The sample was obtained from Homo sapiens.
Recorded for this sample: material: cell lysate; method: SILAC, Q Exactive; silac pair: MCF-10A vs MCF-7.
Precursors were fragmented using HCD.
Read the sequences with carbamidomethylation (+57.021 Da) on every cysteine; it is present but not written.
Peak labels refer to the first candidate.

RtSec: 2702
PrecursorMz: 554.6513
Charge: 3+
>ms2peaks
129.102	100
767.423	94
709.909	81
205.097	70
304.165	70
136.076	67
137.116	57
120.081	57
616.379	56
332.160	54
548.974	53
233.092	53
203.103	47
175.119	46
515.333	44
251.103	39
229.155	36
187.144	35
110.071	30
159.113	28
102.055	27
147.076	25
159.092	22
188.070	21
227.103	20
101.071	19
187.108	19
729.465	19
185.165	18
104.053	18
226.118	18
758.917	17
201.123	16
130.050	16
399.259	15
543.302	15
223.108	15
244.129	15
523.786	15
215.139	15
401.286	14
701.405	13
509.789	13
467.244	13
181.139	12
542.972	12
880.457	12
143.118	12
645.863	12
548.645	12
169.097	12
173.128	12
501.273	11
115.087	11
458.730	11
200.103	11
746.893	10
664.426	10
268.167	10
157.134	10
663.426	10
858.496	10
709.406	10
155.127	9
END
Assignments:
- 175.119: y(1) +R
- 401.286: y(3) +LI
- 515.333: y(4) +N
- 616.379: y(5) +T
- 729.465: y(6) +L
- 858.496: y(7) +E
- 645.863: y(10)^2 +RFE
- 709.909: y(11)^2 +K
- 767.423: y(12)^2 +D
- 244.129: b(2) +KD
- 467.244: b(7)^2
- 523.786: b(8)^2 +L
- 701.405: y(11)-NH3^2
- 758.917: y(12)-NH3^2
- 226.118: b(2)-H2O
- 227.103: b(2)-NH3
- 458.730: b(7)-NH3^2
- 548.645: precursor-H2O^3
- 548.974: precursor-NH3^3
- 102.055: imm E
- 120.081: imm F
Peptide: KDKRFEELTNLIR
ID confidence: very strong
Modifications: none | Formula: C73H124N22O22 | Calculated mass: 1660.9261 Da | Intensity explained: 37% | Stretches of unproven order: R4-E6